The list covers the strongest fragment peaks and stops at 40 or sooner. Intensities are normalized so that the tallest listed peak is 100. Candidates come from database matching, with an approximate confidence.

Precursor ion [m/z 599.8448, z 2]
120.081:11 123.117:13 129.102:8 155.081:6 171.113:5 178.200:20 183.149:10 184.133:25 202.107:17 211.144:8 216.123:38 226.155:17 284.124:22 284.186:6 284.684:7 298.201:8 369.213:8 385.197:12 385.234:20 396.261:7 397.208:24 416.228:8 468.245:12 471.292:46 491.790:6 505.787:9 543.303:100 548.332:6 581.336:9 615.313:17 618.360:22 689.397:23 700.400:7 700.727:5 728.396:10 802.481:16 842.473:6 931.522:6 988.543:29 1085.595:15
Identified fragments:
471.292: y5
618.360: y6 +F
689.397: y7 +A
802.481: y8 +L
931.522: y9 +E
988.543: y10 +G
1085.595: y11 +P
543.303: y11++
211.144: b2 +IP
397.208: b4 +GE
728.396: b7 +LAF
505.787: b10++ +PKG
171.113: y2-H2O
183.149: a2
369.213: a4
700.400: a7
155.081: internal PG
226.155: internal PK
284.124: internal PGE
396.261: internal PKGL
468.245: internal PGELA
615.313: internal PGELAF
120.081: immonium F
Matches:
#1 IPGELAFPKGLG (very strong)
PTMs: none
Theoretical neutral mass: 1197.6758 Da
Error: -0.6 ppm
Share of listed intensity explained: 67%
Bonds covered: 8 of 11
Protein: peptidylprolyl isomerase (LOC112280945, A0A7I4FPX0)
Residues: 180-191
Species: Physcomitrium patens

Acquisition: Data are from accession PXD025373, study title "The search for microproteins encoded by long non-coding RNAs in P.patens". Derived from Physcomitrium patens. Experimental condition: material: gametophore; extract: endogenous peptides. There was no protease digestion in this experiment. Spectra were acquired by HCD fragmentation; the instrument was Q Exactive HF.